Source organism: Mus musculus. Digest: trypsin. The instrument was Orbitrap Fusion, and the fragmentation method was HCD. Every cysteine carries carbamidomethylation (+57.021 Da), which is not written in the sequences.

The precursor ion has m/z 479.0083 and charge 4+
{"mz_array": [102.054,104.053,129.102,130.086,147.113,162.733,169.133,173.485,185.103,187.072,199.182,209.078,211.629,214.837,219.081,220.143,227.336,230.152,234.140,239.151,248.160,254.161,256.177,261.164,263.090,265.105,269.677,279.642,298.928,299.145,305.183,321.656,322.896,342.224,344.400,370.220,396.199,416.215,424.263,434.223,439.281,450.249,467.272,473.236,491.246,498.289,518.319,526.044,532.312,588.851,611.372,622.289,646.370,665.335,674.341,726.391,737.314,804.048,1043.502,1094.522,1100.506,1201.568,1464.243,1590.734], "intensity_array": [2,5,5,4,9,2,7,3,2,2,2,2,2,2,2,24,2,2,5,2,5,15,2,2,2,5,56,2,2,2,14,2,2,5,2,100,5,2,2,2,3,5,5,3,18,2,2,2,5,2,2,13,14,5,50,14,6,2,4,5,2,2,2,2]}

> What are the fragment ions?
y1+ +K = 147.113, y2+ +T = 248.160, y3+ +G = 305.183, y4+ +E = 434.223, y5+ +G = 491.246, y6+ +M = 622.289, y7+ +D = 737.314, y10+ +PFL = 1094.522, y12++ +PR = 674.341, b2+ +VR = 256.177, b3+ +N = 370.220, b4+ +P = 467.272, b4++ = 234.140, b9++ = 532.312, b10++ +L = 588.851, b11++ +D = 646.370, y1-H2O+ = 129.102, y1-NH3+ = 130.086, y2-H2O+ = 230.152, y4-H2O+ = 416.215, y5-H2O+ = 473.236, y12-H2O++ = 665.335, b2-NH3+ = 239.151, b4-NH3+ = 450.249, a3+ = 342.224, a4+ = 439.281, GE internal = 187.072, PR internal = 254.161, PRPFL internal = 611.372, PRPFLD internal = 726.391, Imm-E = 102.054, Imm-M = 104.053

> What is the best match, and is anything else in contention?
VRNPVPRPFLDMGEGTK
Confidence: confident
Close rivals: none

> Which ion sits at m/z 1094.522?
The peak at m/z 1094.522 belongs to y10+, i.e. the last 10 residues (PFLDMGEGTK), charge 1+.

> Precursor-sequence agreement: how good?
+2.7 ppm, based on a calculated m/z of 479.0070.

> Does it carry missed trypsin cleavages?
1 (after R2).